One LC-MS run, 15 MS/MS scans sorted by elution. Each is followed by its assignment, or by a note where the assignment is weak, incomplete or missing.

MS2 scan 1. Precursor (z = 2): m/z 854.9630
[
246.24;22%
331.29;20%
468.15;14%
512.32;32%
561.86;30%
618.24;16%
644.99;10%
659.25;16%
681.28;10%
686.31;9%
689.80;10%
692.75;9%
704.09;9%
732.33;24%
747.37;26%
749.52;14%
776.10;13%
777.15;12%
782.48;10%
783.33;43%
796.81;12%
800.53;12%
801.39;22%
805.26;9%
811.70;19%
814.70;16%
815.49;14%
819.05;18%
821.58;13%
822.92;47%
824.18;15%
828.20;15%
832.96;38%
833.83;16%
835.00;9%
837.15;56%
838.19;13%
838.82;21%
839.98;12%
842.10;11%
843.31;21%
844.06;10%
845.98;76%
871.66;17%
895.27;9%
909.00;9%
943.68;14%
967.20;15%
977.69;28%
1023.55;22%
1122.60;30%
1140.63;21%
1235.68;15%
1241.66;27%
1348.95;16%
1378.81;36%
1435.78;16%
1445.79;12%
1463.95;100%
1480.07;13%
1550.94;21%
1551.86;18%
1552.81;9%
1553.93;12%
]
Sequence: [TMT6plex]-THTYYQVLIDAR - confident
Molecular formula: C75[13C]4H122N19[15N]O22
Calculated monoisotopic mass: 1707.9147 Da
Precursor error: -1.9 ppm
Source protein: Polymerase delta-interacting protein 2 (POLDIP2, Q9Y2S7)
Protein's organism: Homo sapiens
Neutral mass: 1707.911 Da
Order not fixed by the main ion series: Y5-Q6, A11-R12
Labelled peaks: y2 246.24 | b1 331.29 | b6(2+) 512.32 | b7(2+) or y9-H2O(2+) 561.86 | prec-H2O(2+) 845.98 | y8 977.69 | b6 1023.55 | b7 1122.60 | y9 1140.63 | b8 1235.68 | y10 1241.66 | b9 1348.95 | y11 1378.81 | a10 1435.78 | b10-H2O 1445.79 | b10 1463.95

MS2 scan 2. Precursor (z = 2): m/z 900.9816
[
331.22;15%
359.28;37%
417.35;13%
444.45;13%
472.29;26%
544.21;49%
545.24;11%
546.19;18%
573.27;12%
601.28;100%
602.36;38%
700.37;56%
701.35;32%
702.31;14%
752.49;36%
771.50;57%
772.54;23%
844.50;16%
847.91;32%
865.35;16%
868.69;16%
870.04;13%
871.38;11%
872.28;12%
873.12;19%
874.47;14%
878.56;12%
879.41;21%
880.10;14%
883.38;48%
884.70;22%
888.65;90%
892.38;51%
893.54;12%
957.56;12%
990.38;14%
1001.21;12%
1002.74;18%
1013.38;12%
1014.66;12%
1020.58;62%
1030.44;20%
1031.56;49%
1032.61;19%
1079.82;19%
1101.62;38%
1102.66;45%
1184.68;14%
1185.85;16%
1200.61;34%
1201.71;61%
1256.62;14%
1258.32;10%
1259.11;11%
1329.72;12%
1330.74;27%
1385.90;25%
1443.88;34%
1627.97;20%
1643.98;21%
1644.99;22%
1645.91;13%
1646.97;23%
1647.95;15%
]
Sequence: [TMT6plex]-ELEVAEGGK[Acetyl]AELER - confident
Molecular formula: C74[13C]4H130N19[15N]O28
Calculated monoisotopic mass: 1799.9468 Da
Precursor error: +1.0 ppm
Source protein: Hsp90 co-chaperone Cdc37 (CDC37, Q16543)
Protein's organism: Homo sapiens
Neutral mass: 1799.949 Da
Order not fixed by the main ion series: E6-G7, L12-R14
Labelled peaks: a1 331.22 | b1 359.28 | y3 417.35 | b2 472.29 | y4 546.19 | a3 573.27 | b3 601.28 | b3+i 602.36 | b4 700.37 | b4+i 701.35 | b5 771.50 | b5+i 772.54 | y7 844.50 | prec-H2O(2+) 892.38 | b7 957.56 | b8 1014.66 | y9 1030.44 | y10 1101.62 | b9 1184.68 | y11 1200.61 | y12 1329.72

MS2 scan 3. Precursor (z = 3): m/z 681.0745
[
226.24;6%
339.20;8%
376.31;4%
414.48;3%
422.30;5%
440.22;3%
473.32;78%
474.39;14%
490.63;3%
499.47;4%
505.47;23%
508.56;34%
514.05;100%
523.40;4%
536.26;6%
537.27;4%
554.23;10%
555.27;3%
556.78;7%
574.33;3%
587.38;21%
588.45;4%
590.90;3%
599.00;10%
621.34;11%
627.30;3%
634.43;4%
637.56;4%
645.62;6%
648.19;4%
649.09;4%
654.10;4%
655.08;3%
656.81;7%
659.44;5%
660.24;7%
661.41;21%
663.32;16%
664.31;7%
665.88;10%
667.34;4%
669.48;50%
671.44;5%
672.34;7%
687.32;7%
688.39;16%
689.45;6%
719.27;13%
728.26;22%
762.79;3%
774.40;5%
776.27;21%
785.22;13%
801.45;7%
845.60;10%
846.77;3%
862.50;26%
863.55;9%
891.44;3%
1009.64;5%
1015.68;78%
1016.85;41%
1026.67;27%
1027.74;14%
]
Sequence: [TMT6plex]-ATATISAK[Acetyl]PQITNPK[TMT6plex] - confident
Molecular formula: C85[13C]8H159N21[15N]2O27
Calculated monoisotopic mass: 2040.1985 Da
Precursor error: +1.6 ppm
Source protein: WW domain-binding protein 11 (WBP11, Q9Y2W2)
Protein's organism: Homo sapiens
Neutral mass: 2040.202 Da
Order not fixed by the main ion series: A1-T4, I5-S6, P9-Q10, N13-P14
Labelled peaks: y1 376.31 | y2 or b3 473.32 | b8(2+) 508.56 | y7(2+) 514.05 | b4 574.33 | y3 587.38 | y3+i 588.45 | y8(2+) 599.00 | b10(2+) 621.34 | y9(2+) 634.43 | a5 659.44 | b5-H2O 669.48 | y4-NH3 671.44 | y4 688.39 | y4+i 689.45 | b12(2+) 728.26 | b6 774.40 | y12(2+) or b13(2+) 785.22 | y5 801.45 | b7 845.60 | b7+i 846.77 | y7-NH3 1009.64 | b8 1015.68 | b8+i 1016.85 | y7 1026.67 | y7+i 1027.74

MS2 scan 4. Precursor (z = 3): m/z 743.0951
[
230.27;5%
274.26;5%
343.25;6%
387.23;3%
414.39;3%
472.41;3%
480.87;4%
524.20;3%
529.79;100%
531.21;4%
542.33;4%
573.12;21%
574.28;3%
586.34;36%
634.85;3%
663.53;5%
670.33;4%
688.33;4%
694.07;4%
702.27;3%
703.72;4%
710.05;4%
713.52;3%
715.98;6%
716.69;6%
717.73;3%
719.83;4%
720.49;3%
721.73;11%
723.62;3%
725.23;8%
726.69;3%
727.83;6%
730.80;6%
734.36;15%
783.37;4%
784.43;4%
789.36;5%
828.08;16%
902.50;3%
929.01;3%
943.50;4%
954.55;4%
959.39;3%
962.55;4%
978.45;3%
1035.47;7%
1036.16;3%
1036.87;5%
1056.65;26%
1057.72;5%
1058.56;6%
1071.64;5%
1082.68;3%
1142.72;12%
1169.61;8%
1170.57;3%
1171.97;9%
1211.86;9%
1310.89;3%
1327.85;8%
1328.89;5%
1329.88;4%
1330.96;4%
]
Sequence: [TMT6plex]-K[Acetyl]GEK[TMT6plex]DIPGLTDTTVPR - confident
Molecular formula: C92[13C]8H169N23[15N]2O31
Calculated monoisotopic mass: 2226.2625 Da
Precursor error: +0.4 ppm
Source protein: Small ribosomal subunit protein eS6 (RPS6, P62753)
Protein's organism: Homo sapiens
Neutral mass: 2226.263 Da
Order not fixed by the main ion series: K1-E3, V14-R16
Labelled peaks: b5(2+) 529.79 | y5 573.12 | y5+i 574.28 | b3 586.34 | b8(2+) 663.53 | y6-H2O 670.33 | y6 688.33 | y7 789.36 | b11(2+) 828.08 | y8 902.50 | b13(2+) 929.01 | b4 943.50 | y9 959.39 | y10 1056.65 | y10+i 1057.72 | b5 1058.56 | y11 1169.61 | y11+i 1170.57

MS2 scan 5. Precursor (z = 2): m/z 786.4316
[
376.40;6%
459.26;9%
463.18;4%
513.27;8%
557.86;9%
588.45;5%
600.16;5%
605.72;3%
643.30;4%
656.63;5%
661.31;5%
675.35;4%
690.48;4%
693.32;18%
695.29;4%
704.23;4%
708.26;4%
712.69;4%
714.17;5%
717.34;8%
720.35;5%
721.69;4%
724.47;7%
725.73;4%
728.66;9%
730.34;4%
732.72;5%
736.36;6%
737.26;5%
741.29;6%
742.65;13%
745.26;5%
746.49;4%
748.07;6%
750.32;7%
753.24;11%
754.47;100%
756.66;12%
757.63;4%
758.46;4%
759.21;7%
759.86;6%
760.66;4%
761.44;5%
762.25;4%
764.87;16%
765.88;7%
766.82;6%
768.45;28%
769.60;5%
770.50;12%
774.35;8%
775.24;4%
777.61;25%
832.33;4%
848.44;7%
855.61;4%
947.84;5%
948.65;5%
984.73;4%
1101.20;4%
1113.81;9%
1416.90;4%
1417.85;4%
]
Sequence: [TMT6plex]-NDEELNK[Acetyl]LLGR - fairly confident
Molecular formula: C64[13C]4H115N18[15N]O23
Calculated monoisotopic mass: 1570.8518 Da
Precursor error: -2.0 ppm
Neutral mass: 1570.849 Da
Order not fixed by the main ion series: N1-D2, N6-R11
Labelled peaks: b2 459.26 | b3 588.45 | b4 717.34 | y6 742.65 | prec-H2O(2+) 777.61 | y7 855.61 | y8 984.73 | y9 1113.81

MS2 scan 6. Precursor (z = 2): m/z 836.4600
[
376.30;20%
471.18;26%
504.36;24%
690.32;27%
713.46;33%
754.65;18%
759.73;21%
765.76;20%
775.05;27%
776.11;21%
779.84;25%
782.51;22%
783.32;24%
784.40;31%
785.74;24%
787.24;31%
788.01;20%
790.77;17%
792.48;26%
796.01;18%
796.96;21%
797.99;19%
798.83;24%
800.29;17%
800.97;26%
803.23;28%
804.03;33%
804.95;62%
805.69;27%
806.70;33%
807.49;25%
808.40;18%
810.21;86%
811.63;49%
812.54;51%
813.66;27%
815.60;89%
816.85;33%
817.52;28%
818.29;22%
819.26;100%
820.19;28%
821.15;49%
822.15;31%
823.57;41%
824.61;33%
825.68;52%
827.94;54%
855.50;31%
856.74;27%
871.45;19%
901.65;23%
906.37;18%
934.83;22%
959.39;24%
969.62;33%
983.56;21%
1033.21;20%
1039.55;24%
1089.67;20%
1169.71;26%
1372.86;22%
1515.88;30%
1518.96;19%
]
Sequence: [TMT6plex]-AK[Acetyl]LEAAIAEAEER - fairly confident
Molecular formula: C69[13C]4H123N18[15N]O25
Calculated monoisotopic mass: 1670.9042 Da
Precursor error: +0.7 ppm
Source protein: Keratin, type II cytoskeletal 7 (KRT7, P08729)
Protein's organism: Homo sapiens
Neutral mass: 1670.905 Da
Order not fixed by the main ion series: A1-K2, L3-E4, I7-A8, A10-R13
Labelled peaks: b2 471.18 | y4 504.36 | b4 713.46 | b5 784.40 | y7-NH3 800.29 | y7 817.52 | b6 855.50 | y8-NH3 871.45 | y9 959.39 | b8 1039.55

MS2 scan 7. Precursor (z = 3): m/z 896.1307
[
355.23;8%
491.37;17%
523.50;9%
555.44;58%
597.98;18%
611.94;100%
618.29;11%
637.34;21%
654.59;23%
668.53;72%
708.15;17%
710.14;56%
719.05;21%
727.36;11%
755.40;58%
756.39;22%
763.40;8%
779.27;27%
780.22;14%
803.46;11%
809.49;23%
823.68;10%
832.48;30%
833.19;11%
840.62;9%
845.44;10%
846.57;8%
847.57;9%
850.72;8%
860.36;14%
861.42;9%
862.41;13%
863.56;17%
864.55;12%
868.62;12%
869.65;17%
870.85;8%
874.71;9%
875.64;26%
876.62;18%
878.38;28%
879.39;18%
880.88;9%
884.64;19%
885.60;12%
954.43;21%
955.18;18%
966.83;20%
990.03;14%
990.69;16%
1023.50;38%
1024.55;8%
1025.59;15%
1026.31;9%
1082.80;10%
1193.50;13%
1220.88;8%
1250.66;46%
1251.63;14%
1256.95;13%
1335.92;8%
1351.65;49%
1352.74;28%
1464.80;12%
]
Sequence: [TMT6plex]-QLFHPEQLITGK[Acetyl]EDAANNYAR - confident
Molecular formula: C116[13C]4H185N32[15N]O37
Calculated monoisotopic mass: 2685.3714 Da
Precursor error: -0.4 ppm
Neutral mass: 2685.370 Da
Order not fixed by the main ion series: Q1-F3, P5-E6, Q7-L8, E13-D14, N18-A20
Labelled peaks: b6(2+) 491.37 | b7(2+) or b12(3+) 555.44 | b8(2+) 611.94 | b3 618.29 | y5 637.34 | b9(2+) 668.53 | b10-H2O(2+) 710.14 | b10(2+) 719.05 | b4 755.40 | b4+i 756.39 | y7 779.27 | y7+i 780.22 | b12-H2O(2+) 823.68 | b12(2+) 832.48 | b14(2+) 954.43 | y17(2+) 966.83 | b15(2+) 990.03 | y9 1023.50 | y9+i 1024.55 | b16(2+) 1025.59 | b17(2+) 1082.80 | y10 1193.50 | y11 1250.66 | y11+i 1251.63 | b20(2+) 1256.95 | b9 1335.92 | y12 1351.65 | y12+i 1352.74 | y13 1464.80

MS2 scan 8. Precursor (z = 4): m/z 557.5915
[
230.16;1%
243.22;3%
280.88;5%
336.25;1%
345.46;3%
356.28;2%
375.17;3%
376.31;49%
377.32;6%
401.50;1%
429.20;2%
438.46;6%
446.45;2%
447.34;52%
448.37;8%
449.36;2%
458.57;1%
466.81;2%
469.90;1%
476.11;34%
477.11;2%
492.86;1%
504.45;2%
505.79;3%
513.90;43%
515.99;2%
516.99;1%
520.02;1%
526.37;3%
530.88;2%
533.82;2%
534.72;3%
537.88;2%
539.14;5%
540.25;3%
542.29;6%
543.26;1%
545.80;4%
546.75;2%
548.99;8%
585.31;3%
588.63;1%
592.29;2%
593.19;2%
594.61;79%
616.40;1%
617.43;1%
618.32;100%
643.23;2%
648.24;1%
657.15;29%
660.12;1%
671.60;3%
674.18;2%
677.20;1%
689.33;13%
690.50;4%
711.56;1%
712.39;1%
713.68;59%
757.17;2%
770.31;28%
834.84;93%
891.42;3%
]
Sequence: [TMT6plex]-RLTDLDK[Acetyl]AQLLEIAK[TMT6plex] - confident
Molecular formula: C94[13C]8H177N23[15N]2O29
Calculated monoisotopic mass: 2226.3353 Da
Precursor error: +0.7 ppm
Source protein: Protein SON (SON, P18583)
Protein's organism: Homo sapiens
Neutral mass: 2226.337 Da
Order not fixed by the main ion series: R1-D6, K7-Q9
Labelled peaks: y3(2+) 280.88 | y4(2+) 345.46 | y1 376.31 | y1+i 377.32 | y2 447.34 | y2+i 448.37 | b10(3+) 476.11 | b11(3+) 513.90 | b13(3+) 594.61 | b14(3+) 618.32 | y9(2+) 643.23 | b9(2+) 657.15 | y4-H2O 671.60 | y4 689.33 | y4+i 690.50 | b10(2+) 713.68 | b11(2+) 770.31 | b12(2+) 834.84

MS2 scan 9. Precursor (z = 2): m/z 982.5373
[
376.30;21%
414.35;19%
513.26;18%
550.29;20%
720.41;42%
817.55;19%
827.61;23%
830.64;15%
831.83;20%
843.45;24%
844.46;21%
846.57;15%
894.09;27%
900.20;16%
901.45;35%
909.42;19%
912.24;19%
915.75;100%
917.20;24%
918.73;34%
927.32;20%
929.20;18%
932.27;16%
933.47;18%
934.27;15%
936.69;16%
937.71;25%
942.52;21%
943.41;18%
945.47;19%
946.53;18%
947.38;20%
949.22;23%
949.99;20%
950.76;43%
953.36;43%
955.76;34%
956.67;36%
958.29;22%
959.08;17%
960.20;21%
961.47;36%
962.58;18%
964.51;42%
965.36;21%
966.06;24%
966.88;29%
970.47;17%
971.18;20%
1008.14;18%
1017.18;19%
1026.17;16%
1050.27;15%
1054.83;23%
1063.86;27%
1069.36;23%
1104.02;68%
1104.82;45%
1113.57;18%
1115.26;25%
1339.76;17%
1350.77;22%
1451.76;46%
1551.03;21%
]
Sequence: [TMT6plex]-ALVTGYFMQVAHLER - tentative
Neutral mass: 1963.060 Da
Labelled peaks: b2 414.35 | b3 513.26 | y9-NH3 1113.57 | b10 1339.76 | y11 1350.77 | y12 1451.76 | y13 1551.03

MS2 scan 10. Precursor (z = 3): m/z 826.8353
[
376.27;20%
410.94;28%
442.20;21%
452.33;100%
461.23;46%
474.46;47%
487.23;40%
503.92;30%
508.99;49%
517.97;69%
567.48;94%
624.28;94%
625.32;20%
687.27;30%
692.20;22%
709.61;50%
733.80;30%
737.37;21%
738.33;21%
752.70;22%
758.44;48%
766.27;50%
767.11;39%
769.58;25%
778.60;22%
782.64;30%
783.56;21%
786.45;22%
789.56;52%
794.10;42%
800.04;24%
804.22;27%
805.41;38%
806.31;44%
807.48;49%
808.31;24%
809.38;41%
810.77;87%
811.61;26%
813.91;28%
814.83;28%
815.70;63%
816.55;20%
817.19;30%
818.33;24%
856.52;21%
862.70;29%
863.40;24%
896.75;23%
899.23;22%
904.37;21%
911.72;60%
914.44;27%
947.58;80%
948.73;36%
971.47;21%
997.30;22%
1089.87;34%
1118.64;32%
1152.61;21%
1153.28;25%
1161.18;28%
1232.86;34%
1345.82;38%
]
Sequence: [TMT6plex]-LVHLQTLVLNGNPLLHAQLR - confident
Molecular formula: C110[13C]4H193N32[15N]O28
Calculated monoisotopic mass: 2477.4797 Da
Precursor error: +1.7 ppm
Source protein: Protein flightless-1 homolog (FLII, Q13045)
Protein's organism: Homo sapiens
Neutral mass: 2477.484 Da
Order not fixed by the main ion series: L1-V2, H3-Q5, A17-L19
Labelled peaks: b5(2+) 410.94 | b2 442.20 | b6(2+) 461.23 | y8(2+) 474.46 | y4 487.23 | b7(2+) 517.97 | b8(2+) 567.48 | y5 624.28 | y5+i 625.32 | b11(2+) 709.61 | y6 737.37 | b12(2+) 766.27 | b13(2+) 814.83 | b14-H2O(2+) 862.70 | y8 947.58 | y8+i 948.73 | y10 1118.64 | b19(2+) 1152.61 | y11 1232.86 | y12 1345.82

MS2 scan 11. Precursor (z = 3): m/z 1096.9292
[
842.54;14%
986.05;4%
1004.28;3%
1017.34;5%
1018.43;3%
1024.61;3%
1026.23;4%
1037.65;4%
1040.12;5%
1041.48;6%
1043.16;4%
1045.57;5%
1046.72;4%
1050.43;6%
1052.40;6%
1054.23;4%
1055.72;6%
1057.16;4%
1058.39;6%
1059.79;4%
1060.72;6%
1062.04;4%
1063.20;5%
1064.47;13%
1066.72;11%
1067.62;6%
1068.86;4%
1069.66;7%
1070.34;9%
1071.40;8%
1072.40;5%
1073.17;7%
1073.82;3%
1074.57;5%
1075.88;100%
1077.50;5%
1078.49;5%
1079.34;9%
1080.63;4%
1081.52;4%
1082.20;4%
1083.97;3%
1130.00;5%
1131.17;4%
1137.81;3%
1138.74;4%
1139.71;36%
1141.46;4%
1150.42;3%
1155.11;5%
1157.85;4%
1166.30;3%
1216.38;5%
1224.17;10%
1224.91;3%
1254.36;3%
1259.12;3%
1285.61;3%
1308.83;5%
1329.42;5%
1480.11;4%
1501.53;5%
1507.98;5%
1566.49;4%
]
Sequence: [TMT6plex]-TATESFASDPILYRPVAVALDTK[Acetyl]GPEIR - fairly confident
Molecular formula: C145[13C]4H239N36[15N]O46
Calculated monoisotopic mass: 3287.7604 Da
Precursor error: +1.6 ppm
Source protein: Pyruvate kinase PKM (PKM, P14618)
Protein's organism: Homo sapiens
Neutral mass: 3287.766 Da
Order not fixed by the main ion series: T1-S8, P10-R14, P15-A19, L20-D21, T22-R28
Labelled peaks: y7 842.54 | b8 1024.61 | y19-H2O(2+) 1066.72 | y9 1070.34 | y19(2+) 1075.88 | b9 1139.71 | b21(2+) 1224.17 | y14 1507.98

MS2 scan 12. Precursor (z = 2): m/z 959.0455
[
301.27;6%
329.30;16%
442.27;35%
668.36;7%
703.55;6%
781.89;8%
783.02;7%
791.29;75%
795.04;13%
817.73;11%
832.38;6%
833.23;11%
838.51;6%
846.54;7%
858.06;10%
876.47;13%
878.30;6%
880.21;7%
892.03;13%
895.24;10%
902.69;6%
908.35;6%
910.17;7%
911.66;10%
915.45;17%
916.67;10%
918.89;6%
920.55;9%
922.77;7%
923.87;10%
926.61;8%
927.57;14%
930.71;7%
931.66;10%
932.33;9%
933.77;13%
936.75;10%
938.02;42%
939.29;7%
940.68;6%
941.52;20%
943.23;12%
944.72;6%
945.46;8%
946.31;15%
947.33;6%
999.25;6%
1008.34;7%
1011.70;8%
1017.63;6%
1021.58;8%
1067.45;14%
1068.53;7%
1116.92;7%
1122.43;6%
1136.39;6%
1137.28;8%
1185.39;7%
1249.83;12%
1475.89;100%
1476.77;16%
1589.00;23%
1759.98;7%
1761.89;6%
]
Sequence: [TMT6plex]-VIPELNGK[Acetyl]LTGMAFR - fairly confident
Molecular formula: C84[13C]4H146N21[15N]O23S
Calculated monoisotopic mass: 1916.0756 Da
Precursor error: +0.4 ppm
Source protein: Glyceraldehyde-3-phosphate dehydrogenase (GAPDH, P04406)
Protein's organism: Homo sapiens
Neutral mass: 1916.076 Da
Order not fixed by the main ion series: P3-E4, L5-R15
Labelled peaks: a1 301.27 | b1 329.30 | b2 442.27 | b4 668.36 | y14(2+) 795.04 | y11 1249.83 | y13 1475.89 | y13+i 1476.77 | y14 1589.00

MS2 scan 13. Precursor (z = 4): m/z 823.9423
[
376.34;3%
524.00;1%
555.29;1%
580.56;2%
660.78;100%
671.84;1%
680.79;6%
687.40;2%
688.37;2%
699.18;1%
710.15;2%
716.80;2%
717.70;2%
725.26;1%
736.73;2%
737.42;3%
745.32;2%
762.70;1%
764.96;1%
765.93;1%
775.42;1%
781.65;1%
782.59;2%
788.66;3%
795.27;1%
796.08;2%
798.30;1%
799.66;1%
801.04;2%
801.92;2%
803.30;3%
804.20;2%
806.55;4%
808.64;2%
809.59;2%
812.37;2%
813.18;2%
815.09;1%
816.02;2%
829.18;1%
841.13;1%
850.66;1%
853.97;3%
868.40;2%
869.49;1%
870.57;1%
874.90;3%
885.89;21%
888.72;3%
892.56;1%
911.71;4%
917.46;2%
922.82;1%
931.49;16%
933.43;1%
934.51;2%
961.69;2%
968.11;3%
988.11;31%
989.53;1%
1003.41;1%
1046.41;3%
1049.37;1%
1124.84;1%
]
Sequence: [TMT6plex]-DGNASGTTLLEALDC[Carbamidomethyl]ILPPTRPTDK[Acetyl]PLR - fairly confident
Molecular formula: C139[13C]4H239N38[15N]O47S
Calculated monoisotopic mass: 3291.7336 Da
Precursor error: +2.0 ppm
Neutral mass: 3291.740 Da
Order not fixed by the main ion series: D1-L9, L10-L17, P18-R28
Labelled peaks: y11(2+) 660.78 | b9 1046.41

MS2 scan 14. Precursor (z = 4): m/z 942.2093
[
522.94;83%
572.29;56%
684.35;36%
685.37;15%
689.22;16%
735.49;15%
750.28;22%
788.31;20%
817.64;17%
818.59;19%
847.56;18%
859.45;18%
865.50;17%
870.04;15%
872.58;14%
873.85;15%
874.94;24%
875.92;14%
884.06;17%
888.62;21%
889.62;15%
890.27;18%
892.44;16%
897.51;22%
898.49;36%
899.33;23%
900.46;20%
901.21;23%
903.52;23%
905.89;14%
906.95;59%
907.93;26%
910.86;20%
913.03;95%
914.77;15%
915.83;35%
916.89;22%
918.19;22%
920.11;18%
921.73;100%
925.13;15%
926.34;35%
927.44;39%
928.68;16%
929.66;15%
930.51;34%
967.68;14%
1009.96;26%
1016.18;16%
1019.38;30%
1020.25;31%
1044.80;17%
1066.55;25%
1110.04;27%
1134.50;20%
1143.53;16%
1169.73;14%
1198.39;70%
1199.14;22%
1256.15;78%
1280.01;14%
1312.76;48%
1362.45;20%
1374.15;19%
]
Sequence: [TMT6plex]-AEGSDVANAVLDGADC[Carbamidomethyl]IMLSGETAK[Acetyl]GDYPLEAVR - fairly confident
Molecular formula: C156[13C]4H258N41[15N]O58S2
Calculated monoisotopic mass: 3764.8076 Da
Precursor error: +0.1 ppm
Source protein: Pyruvate kinase PKM (PKM, P14618)
Protein's organism: Homo sapiens
Neutral mass: 3764.808 Da
Order not fixed by the main ion series: A1-D5, N8-V10, L11-D12, D15-M18, G21-K25, G26-D27, P29-R34
Labelled peaks: y6 684.35 | y6+i 685.37 | b5 689.22 | b6 788.31 | y7 847.56 | b7 859.45 | b18(2+) 1009.96 | y9 1019.38 | b19(2+) 1066.55 | b20(2+) 1110.04 | y20(2+) 1134.50 | b10 1143.53 | y21(2+) 1169.73 | y22(2+) 1198.39 | b25(2+) 1374.15

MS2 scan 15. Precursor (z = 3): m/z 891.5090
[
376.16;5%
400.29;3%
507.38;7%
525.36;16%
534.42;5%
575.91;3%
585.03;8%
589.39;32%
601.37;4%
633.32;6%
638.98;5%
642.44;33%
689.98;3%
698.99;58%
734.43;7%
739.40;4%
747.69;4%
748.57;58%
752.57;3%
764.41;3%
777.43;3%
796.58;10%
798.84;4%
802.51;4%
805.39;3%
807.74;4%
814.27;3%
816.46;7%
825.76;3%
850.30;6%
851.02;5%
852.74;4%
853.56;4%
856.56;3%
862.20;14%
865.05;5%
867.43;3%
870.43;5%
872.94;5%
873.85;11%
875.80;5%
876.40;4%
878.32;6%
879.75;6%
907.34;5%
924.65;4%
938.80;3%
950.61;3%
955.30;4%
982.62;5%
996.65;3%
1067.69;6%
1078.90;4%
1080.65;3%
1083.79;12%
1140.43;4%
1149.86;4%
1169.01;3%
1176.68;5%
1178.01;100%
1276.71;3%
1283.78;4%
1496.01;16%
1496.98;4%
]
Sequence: [TMT6plex]-AVGPEITK[Acetyl]TDLVPAFQNLMK[TMT6plex] - confident
Molecular formula: C116[13C]8H204N26[15N]2O34S
Calculated monoisotopic mass: 2671.5025 Da
Precursor error: +1.0 ppm
Source protein: Serine/threonine-protein phosphatase 2A 65 kDa regulatory subunit A alpha isoform (PPP2R1A, P30153)
Protein's organism: Homo sapiens
Neutral mass: 2671.505 Da
Order not fixed by the main ion series: A1-V2, G3-I6, T7-K8, A14-Q16, N17-L18, M19-K20
Labelled peaks: b2 400.29 | y2 507.38 | b8-H2O(2+) 525.36 | b9(2+) 585.03 | y8(2+) 589.39 | b10(2+) 642.44 | b11(2+) 698.99 | y4 734.43 | b12(2+) 748.57 | b6 796.58 | b8 1067.69 | y7 1080.65 | b18(2+) 1083.79 | y8 or y19-H2O(2+) 1178.01 | y9 1276.71 | b10 1283.78 | b12 1496.01 | b12+i 1496.98

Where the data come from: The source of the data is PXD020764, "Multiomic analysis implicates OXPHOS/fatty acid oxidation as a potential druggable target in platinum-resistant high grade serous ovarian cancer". Source species: Homo sapiens. Paired high grade serous ovarian cancer cell lines taken from three patients before and after acquiring platinum resistance were treated with carboplatin (8 and 24 hours) or vehicle, in biological triplicate, and profiled by multiomics to find pathways linked to resistance. These runs are the acetylome of the cell lines, multiplexed as six TMT-10plex groups, each with a pooled bridge channel. Conditions of this sample: material: cells; health: high grade serous ovarian cancer; extract: acetyl-lysine peptide enrichment (acetylome); multiplexed conditions: cell line pairs (platinum-sensitive and resistant), carboplatin 8 h, 24 h or vehicle, plus bridge channel. The peptides result from digestion with trypsin. Which instrument and fragmentation? Orbitrap Fusion and CID. Fragments were measured at unit resolution, so match them within 0.5 m/z.